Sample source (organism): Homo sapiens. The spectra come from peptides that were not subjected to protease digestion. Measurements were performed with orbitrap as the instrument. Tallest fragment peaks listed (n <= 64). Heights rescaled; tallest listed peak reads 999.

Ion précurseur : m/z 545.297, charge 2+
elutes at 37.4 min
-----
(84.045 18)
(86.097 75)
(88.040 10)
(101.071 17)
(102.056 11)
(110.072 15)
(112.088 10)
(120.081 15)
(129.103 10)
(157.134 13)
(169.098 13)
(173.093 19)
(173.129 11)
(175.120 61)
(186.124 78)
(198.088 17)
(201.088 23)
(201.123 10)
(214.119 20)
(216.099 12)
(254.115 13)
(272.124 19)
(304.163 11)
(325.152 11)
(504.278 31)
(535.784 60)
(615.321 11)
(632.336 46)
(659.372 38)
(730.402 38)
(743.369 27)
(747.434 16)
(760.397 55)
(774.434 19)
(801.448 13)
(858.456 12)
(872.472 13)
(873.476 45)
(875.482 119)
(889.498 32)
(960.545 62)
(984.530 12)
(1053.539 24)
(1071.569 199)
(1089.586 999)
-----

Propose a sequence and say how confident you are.
EAAAALTRMR
Est. probability: 0.99

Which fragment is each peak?
- 84.045: Imm-E-H2O
- 86.097: Imm-L/I
- 102.056: a1
- 112.088: Imm-R-NH3
- 173.093: a2
- 175.120: y1
- 201.088: b2
- 254.115: b3-H2O
- 272.124: b3
- 325.152: b4-H2O
- 659.372: y5-NH3
- 730.402: y6-NH3
- 747.434: y6
- 801.448: y7-NH3
- 872.472: y8-NH3
- 960.545: y9
- 1089.586: parent

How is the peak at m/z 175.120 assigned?
The peak at m/z 175.120 is y1: the last residue (R), charge 1+.

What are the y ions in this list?
y1, y6 and y9.

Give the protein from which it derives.
Ankyrin repeat domain-containing protein 17 (ANKRD17, O75179), residues 214 to 223.